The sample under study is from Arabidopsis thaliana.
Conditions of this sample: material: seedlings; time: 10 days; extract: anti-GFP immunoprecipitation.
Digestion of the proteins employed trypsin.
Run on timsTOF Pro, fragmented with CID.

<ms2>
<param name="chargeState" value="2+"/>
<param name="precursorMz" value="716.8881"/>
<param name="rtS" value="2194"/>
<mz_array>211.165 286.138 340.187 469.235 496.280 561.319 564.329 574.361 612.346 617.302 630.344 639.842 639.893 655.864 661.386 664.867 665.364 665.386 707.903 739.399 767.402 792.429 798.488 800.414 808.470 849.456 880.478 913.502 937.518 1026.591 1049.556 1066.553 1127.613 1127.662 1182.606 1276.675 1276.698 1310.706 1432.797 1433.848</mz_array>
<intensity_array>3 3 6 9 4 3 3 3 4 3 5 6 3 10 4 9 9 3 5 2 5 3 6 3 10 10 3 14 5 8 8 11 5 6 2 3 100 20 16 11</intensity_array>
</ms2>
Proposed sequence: GVPLEEFSVKAEK
Confidence: very likely, 90%
Other possibilities: none
Calculated mass: 1431.7609 Da | Error: +0.5 ppm | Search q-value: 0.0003 | Precursor neutral mass: 1431.762 Da
Labelled peaks:
m/z 1066.553: y9
m/z 808.470: y7
m/z 630.344: y11-NH3^2+
m/z 937.518: y8
m/z 661.386: y6
m/z 496.280: b5
m/z 574.361: y5
m/z 1276.675: y11